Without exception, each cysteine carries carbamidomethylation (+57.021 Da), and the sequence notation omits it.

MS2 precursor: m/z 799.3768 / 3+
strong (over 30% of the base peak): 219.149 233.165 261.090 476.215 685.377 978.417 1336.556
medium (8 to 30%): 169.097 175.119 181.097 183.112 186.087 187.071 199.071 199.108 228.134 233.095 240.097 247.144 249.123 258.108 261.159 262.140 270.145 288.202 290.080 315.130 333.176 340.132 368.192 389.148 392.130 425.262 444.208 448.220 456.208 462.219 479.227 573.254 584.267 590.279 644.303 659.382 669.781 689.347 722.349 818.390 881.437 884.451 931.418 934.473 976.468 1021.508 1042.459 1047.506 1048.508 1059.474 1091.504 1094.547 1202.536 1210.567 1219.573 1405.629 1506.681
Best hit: VFPTYNPATGEQICEVQEADK, firm
PTMs: only the fixed ones; Chemical formula: C104H158N26O37S; Calculated mass: 2395.1002 Da; Mass error: +3.5 ppm; Share of listed intensity explained: 46%; Backbone bonds with an ion: 14 of 20; Observed mass: 2395.109 Da; Order not shown by the fragments: V1-F2, P3-N6, P7-A8, D20-K21
Annotation: 262.14 -> y2, 333.18 -> y3, 462.22 -> y4, 590.28 -> y5, 689.35 -> y6, 818.39 -> y7, 978.42 -> y8, 1091.50 -> y9, 1219.57 -> y10, 1405.63 -> y12, 1506.68 -> y13, 247.14 -> b2, 722.35 -> b6, 1048.51 -> b10, 444.21 -> y4-H2O, 573.25 -> y5-NH3, 1202.54 -> y10-NH3, 219.15 -> a2, 270.15 -> int. PAT, 315.13 -> int. GEQ, 389.15 -> int. CEV, 456.21 -> int. PATGE, 476.22 -> int. PTYN, 584.27 -> int. PATGEQ, 644.30 -> int. PTYNPA

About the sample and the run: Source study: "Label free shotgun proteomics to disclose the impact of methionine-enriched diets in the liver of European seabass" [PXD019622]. The sample analysed here came from Dicentrarchus labrax. Sample details: material: liver; time: 85 days of feeding. Proteins were digested with trypsin. Mass spectrometer: Q Exactive.